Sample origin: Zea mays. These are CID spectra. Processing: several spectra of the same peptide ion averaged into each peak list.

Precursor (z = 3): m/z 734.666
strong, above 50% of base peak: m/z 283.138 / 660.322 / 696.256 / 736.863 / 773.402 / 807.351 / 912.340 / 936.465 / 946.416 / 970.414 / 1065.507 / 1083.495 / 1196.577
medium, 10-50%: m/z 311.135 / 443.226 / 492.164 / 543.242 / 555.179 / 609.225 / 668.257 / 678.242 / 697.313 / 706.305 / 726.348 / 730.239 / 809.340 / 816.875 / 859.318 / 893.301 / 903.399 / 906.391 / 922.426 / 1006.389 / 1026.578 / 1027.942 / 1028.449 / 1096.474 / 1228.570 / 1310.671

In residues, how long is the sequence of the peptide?
Residues: 18.

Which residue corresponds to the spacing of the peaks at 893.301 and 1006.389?
The match is leucine or isoleucine (L/I): gap 113.088, residue mass 113.084.

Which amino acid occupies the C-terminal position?
Residue: lysine (K).

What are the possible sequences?
FYSGDC[+57.0215]YIILYTYHSGDK (99%)

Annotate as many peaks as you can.
* 543.242 = y5
* 706.305 = y6
* 807.351 = y7
* 970.414 = y8
* 1083.495 = y9
* 1196.577 = y10
* 736.863 = y12++
* 816.875 = y13++
* 946.416 = y16++
* 1027.942 = y17++
* 311.135 = b2
* 730.239 = b6
* 893.301 = b7
* 1006.389 = b8
* 283.138 = a2
* 1028.449 = y17++ isotope

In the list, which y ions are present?
y5, y6, y7, y8, y9, y10, y12, y13, y16 and y17.

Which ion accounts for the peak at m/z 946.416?
The peak at m/z 946.416 is the ion y16++, which here means the last 16 residues (SGDCYIILYTYHSGDK), charge 2+.

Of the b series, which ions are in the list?
b2, b6, b7 and b8.